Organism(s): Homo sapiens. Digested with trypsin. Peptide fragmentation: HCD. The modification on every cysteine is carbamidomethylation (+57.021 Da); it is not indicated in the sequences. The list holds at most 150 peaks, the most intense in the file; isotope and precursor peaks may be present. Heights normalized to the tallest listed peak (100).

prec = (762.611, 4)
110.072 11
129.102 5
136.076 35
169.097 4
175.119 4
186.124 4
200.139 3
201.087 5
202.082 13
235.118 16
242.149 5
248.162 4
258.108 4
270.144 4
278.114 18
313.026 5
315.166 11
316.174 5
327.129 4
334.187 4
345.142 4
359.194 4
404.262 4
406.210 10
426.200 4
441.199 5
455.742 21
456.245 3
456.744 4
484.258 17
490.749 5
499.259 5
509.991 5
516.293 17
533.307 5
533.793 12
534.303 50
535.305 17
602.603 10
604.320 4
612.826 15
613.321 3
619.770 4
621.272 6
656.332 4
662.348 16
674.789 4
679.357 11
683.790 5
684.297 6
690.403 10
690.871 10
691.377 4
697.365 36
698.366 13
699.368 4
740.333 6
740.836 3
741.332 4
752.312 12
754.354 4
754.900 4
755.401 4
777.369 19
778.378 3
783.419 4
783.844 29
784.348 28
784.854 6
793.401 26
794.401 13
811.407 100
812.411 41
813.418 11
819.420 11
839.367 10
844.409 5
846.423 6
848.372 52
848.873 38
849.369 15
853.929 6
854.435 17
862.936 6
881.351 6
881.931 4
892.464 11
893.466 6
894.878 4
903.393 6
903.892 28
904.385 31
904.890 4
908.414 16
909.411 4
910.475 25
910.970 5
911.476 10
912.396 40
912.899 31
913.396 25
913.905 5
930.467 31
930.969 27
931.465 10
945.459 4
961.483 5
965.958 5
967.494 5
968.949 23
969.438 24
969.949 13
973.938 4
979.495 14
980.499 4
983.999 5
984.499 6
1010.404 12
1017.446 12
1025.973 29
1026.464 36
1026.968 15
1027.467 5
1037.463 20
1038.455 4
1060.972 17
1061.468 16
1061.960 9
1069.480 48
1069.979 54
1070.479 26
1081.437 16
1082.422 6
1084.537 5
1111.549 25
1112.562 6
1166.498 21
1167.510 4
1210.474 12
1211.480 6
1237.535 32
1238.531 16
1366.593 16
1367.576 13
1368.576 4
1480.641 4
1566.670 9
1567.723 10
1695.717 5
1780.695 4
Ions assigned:
175.119	y1
404.262	y3
533.307	y4
662.348	y5
777.369	y6
908.414	y7
1037.463	y8
1166.498	y9
1237.535	y10
1366.593	y11
683.790	y11^2+
740.333	y12^2+
1566.670	y13
783.844	y13^2+
1695.717	y14
848.372	y14^2+
912.396	y15^2+
968.949	y16^2+
1025.973	y17^2+
1069.480	y18^2+
235.118	b2
334.187	b3
534.303	b5
697.365	b6
811.407	b7
406.210	b7^2+
910.475	b8
455.742	b8^2+
499.259	b9^2+
1111.549	b10
612.826	b11^2+
674.789	y11-18^2+
839.367	y14-18^2+
903.393	y15-18^2+
903.892	y15-17^2+
1017.446	y17-17^2+
1060.972	y18-17^2+
316.174	b3-18
516.293	b5-18
679.357	b6-18
793.401	b7-18
892.464	b8-18
979.495	b9-18
490.749	b9-17^2+
604.320	b11-17^2+
783.419	a7
201.087	int EA
202.082	int SN
242.149	int LQ
258.108	int QE
278.114	int YN
315.166	int SNL
327.129	int QES-18
345.142	int QES
359.194	int ETK
110.072	H immonium
136.076	Y immonium
456.245	b8^2+ isotope
456.744	b8^2+ 2nd isotope
535.305	b5 isotope
684.297	y11^2+ isotope
698.366	b6 isotope
699.368	b6 2nd isotope
740.836	y12^2+ isotope
741.332	y12^2+ 2nd isotope
778.378	y6 isotope
784.348	y13^2+ isotope
784.854	y13^2+ 2nd isotope
794.401	b7-18 isotope
812.411	b7 isotope
813.418	b7 2nd isotope
848.873	y14^2+ isotope
849.369	y14^2+ 2nd isotope
893.466	b8-18 isotope
909.411	y7 isotope
911.476	b8 isotope
912.899	y15^2+ isotope
913.396	y15^2+ 2nd isotope
913.905	y15^2+ 3rd isotope
980.499	b9-18 isotope
1061.468	y18-17^2+ isotope
1061.960	y18-17^2+ 2nd isotope
1069.979	y18^2+ isotope
1070.479	y18^2+ 2nd isotope
1167.510	y9 isotope
1238.531	y10 isotope
Candidate sequences:
  HPVTVYNVSNLQESLEAEEMDEETKR (confidence 99%)
Calculated mass: 3046.4190 Da
Protein: Zinc finger FYVE domain-containing protein 1 (ZFYVE1, Q9HBF4)
Position in protein: 116-141
Organism: Homo sapiens
Precursor neutral mass: 3046.415 Da
Residues whose order the peaks leave open: H1-P2, T4-V5, T24-K25